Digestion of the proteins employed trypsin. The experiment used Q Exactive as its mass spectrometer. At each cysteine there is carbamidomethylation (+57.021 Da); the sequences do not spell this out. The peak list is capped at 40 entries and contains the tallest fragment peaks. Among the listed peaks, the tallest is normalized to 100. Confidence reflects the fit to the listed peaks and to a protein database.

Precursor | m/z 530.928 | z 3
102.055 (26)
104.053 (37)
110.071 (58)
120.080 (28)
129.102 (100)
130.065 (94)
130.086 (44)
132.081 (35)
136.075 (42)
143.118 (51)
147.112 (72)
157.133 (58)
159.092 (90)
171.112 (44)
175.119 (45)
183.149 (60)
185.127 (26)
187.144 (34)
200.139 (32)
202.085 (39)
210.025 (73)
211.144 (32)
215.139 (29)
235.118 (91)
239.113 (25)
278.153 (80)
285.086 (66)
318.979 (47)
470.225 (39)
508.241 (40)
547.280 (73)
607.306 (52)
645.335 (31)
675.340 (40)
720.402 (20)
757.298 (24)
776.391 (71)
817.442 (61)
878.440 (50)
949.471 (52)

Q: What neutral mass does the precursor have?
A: 1589.762 Da = 3 × (m/z − 1.00728).

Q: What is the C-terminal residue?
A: Lysine, symbol K.

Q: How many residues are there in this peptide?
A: The peptide is 13 residues long.

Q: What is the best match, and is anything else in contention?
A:
1. WDPHTHPIVTEMK, 99%

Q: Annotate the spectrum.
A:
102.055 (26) imm E
104.053 (37) imm M
110.071 (58) imm H
120.080 (28) ?
129.102 (100) y(1)-H2O
130.065 (94) ?
130.086 (44) y(1)-NH3
132.081 (35) ?
136.075 (42) ?
143.118 (51) ?
147.112 (72) y(1)
157.133 (58) ?
159.092 (90) imm W
171.112 (44) ?
175.119 (45) ?
183.149 (60) ?
185.127 (26) ?
187.144 (34) ?
200.139 (32) ?
202.085 (39) ?
210.025 (73) ?
211.144 (32) ?
215.139 (29) ?
235.118 (91) ?
239.113 (25) ?
278.153 (80) y(2)
285.086 (66) ?
318.979 (47) ?
470.225 (39) ?
508.241 (40) y(4)
547.280 (73) ?
607.306 (52) y(5)
645.335 (31) y(11) 2+
675.340 (40) ?
720.402 (20) y(6)
757.298 (24) ?
776.391 (71) ?
817.442 (61) y(7)
878.440 (50) ?
949.471 (52) ?

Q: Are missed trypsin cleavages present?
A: Zero missed sites.